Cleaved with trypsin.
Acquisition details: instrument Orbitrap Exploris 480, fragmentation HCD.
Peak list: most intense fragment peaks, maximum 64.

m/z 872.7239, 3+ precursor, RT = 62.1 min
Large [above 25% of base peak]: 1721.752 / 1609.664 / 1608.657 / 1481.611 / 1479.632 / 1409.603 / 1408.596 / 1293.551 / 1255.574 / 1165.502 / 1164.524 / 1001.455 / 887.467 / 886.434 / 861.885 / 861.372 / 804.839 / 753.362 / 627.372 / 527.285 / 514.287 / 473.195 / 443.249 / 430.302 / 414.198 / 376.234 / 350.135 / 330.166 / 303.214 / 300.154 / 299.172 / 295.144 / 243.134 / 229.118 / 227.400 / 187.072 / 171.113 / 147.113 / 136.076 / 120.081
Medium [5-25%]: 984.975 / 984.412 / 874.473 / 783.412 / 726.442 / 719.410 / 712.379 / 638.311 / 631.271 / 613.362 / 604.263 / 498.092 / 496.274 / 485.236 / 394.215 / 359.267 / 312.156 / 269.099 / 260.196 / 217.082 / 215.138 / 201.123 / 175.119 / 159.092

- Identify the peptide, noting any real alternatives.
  {"LGESDFFVIEADEYDCAFFDKR": "99%"}

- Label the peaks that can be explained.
  303.214 y2
120.081 F immonium
171.113 b2
1164.524 y9
1609.664 y13 13C
1001.455 y8
1608.657 y13
1721.752 y14
886.434 y7
1479.632 y12
1293.551 y10
861.372 y14(2+)
1409.603 y11 13C
350.135 int. SDF
300.154 b3
1408.596 y11
804.839 y13(2+)
136.076 Y immonium
712.379 y5
175.119 y1
394.215 int. FFV
631.271 b6-H2O
984.412 y8-NH3
783.412 y6

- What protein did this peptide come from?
  UDP-N-acetylmuramate--L-alanyl-gamma-D-glutamyl-meso-2,6-diaminoheptandioate ligase (mpl, P37773, Escherichia coli), residues 149 to 170.

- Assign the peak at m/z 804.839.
  The annotation at m/z 804.839 is y13(2+), which stands for the last 13 residues (EADEYDCAFFDKR), charge 2+.